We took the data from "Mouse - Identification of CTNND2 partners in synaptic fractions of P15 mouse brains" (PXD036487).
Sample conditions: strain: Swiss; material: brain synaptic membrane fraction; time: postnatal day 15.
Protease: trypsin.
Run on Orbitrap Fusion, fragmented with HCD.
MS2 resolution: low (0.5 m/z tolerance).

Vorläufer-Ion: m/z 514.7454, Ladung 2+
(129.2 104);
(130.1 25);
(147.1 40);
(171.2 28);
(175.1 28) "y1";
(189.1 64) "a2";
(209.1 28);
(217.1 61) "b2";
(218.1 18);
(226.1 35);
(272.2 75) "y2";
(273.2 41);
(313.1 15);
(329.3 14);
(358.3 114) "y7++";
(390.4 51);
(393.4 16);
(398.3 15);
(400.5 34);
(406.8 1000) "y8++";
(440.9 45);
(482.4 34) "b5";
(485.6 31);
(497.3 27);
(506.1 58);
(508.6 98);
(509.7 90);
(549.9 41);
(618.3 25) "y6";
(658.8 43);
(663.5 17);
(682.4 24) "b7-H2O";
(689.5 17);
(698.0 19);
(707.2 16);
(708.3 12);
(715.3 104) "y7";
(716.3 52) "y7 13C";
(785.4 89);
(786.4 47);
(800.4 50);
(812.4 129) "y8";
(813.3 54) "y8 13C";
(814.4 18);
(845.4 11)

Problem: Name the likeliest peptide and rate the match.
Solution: SEPPASMGPR [very high]